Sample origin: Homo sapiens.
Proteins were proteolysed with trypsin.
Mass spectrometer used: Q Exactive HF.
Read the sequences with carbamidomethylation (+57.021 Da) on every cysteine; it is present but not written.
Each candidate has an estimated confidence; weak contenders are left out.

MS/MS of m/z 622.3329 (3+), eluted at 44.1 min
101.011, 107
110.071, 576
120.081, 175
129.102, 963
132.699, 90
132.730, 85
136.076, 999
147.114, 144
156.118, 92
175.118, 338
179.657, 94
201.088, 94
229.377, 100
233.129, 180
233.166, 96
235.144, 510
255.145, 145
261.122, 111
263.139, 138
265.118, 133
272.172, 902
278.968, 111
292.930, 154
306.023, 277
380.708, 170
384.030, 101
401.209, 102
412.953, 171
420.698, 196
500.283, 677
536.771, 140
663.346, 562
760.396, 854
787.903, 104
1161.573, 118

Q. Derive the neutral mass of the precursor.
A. 1863.977 Da [(m/z − 1.00728) × 3].

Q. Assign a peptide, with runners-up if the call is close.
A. VYTLKVEASNPYVEPR
Certainty: 99%

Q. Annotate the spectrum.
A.
136.076: Y immonium
175.118: y1+
201.088: internal EA
233.129: internal PY-CO
235.144: a2+
255.145: y2-NH3+
261.122: internal PY
263.139: b2+
265.118: internal YT
272.172: y2+
380.708: y6++
401.209: y3+
500.283: y4+
663.346: y5+
760.396: y6+
1161.573: y10+

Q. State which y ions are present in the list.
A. y1, y2, y3, y4, y5, y6 and y10.

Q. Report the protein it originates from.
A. Cadherin-6 (CDH6, P55285), residues 342 to 357.